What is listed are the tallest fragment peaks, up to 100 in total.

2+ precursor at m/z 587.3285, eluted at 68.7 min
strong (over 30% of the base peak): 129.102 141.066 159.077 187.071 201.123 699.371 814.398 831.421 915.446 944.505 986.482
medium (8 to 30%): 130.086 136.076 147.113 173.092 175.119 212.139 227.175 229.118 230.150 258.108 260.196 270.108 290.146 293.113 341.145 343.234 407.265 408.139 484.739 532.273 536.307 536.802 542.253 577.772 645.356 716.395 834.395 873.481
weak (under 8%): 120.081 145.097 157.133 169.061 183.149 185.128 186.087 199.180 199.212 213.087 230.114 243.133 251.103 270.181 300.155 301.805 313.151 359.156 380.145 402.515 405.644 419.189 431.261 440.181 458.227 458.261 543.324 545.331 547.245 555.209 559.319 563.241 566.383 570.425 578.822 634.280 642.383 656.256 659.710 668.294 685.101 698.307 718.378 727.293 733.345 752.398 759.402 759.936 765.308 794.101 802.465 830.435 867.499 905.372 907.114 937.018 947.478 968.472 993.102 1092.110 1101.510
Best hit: TKLDALLEDR (high)
Modifications: none; Elemental formula: C50H88N14O18; Mass error: +2.0 ppm; Bond coverage: 9 of 9; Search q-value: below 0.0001; Observed mass: 1172.642 Da; Stretches of unproven order: none
Peak annotations:
- y1+, 175.119
- b2-H2O+, 212.139
- b2+, 230.150
- y2+, 290.146
- internal LDA, 300.155
- b3+, 343.234
- y3+, 419.189
- b4+, 458.261
- y4+, 532.273
- y9++, 536.802
- b6+, 642.383
- y5+, 645.356
- y6-NH3+, 699.371
- y6+, 716.395
- y7-NH3+, 814.398
- y7+, 831.421
- y8+, 944.505
Apparently also in the isolation window: ADATDYEFIK (2+, m/z 586.78): y1+ 147.113, b2+ 187.071, b3+ 258.108, y2+ 260.196, b4+ 359.156, y3+ 407.265, y4+ 536.307, y7+ 915.446, y8+ 986.482, y9+ 1101.510

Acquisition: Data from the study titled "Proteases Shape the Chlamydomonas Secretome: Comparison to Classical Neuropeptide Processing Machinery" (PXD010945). The sample was sourced from Chlamydomonas reinhardtii. Sample conditions: material: soluble secretome of mating gametes; extract: SDS-PAGE gel slice, tryptic digest. Protease: trypsin. Tandem mass spectra were obtained on Orbitrap Fusion.